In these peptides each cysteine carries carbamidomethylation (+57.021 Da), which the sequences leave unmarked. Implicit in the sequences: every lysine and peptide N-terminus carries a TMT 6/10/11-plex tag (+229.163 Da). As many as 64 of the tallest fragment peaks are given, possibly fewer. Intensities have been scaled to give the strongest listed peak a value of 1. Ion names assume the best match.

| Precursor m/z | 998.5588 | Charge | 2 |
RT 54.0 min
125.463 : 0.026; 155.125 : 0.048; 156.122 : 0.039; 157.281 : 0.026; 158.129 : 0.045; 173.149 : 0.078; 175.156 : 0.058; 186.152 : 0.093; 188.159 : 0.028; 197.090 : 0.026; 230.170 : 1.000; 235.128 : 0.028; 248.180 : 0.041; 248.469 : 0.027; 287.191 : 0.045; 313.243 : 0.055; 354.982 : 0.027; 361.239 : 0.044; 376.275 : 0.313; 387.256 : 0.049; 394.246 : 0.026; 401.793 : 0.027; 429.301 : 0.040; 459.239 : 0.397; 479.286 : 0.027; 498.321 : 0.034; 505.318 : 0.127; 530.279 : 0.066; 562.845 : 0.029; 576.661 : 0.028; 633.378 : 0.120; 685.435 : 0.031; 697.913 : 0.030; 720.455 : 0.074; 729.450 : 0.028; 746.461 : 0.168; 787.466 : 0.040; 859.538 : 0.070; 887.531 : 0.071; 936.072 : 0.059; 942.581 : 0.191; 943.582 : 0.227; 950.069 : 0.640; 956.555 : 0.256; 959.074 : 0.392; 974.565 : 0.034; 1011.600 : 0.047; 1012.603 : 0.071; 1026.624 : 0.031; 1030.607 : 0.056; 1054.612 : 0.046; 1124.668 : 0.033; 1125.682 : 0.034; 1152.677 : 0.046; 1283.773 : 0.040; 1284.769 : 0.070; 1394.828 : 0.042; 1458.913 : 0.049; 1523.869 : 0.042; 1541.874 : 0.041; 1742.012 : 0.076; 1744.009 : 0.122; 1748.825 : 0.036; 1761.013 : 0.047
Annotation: y1 = 376.28, y2 = 505.32, y3 = 633.38, y4 = 746.46, y6 = 942.58, b1 = 287.19, b3 = 459.24, b4 = 530.28, b5 = 887.53, y7-H3PO4 = 1011.60, y9-H3PO4^2 = 720.46, b6-H3PO4 = 956.56, b8-H3PO4 = 1152.68, a5 = 859.54, cleaved tag = 230.17, y6 13C = 943.58
Best candidate: GGDAKS(+79.97)PVLQEK, probability 99%
Modified residues: phosphorylation on S6; Error: +1.0 ppm; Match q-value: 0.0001; Taxon: Homo sapiens; Neutral mass: 1995.103 Da

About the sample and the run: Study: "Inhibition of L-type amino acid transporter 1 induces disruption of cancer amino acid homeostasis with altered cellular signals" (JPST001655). The analysed material came from Homo sapiens. Conditions of this sample: material: biliary tract cancer cells; strain: KKU-100; time: 15 min; extract: Fe(III)-IMAC phosphopeptide enrichment. Enzymatic digestion was performed using trypsin. Acquired on Q Exactive.